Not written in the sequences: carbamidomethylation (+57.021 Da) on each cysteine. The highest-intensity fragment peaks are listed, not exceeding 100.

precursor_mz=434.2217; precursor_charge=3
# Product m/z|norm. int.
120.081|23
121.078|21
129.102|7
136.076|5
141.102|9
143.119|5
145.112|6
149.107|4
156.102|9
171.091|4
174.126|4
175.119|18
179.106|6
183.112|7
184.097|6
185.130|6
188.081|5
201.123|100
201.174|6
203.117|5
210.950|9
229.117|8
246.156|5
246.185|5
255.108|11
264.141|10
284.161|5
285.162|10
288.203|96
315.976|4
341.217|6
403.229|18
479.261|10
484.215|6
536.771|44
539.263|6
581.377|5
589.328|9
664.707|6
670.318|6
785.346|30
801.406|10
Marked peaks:
y1 175.119
y2 288.203
y3 403.229
y5 589.328
y7 801.406
y8 2+ 479.261
y9 2+ 536.771
b2 229.117
a2 201.123
internal DRPD 484.215
Call: DLDRPDSVDLR
Probability correct: 99%
Close rivals: none
PTMs: none
Theoretical neutral mass: 1299.6419 Da
Precursor mass error: +1.1 ppm
Bonds covered: 7 of 10
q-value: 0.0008
Order not fixed by the main ion series: D1-L2, P5-D6, S7-V8

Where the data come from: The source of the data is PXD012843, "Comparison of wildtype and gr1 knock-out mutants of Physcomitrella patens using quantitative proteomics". The sample was taken from Physcomitrium patens. Sample conditions: material: protonema; treatment: low light; mixed genotypes: wild type background (plastid roGFP2 sensor line) and gr1 knockout. Cleavage enzyme: trypsin. The mass spectrometer used was Q Exactive, with HCD as the fragmentation method.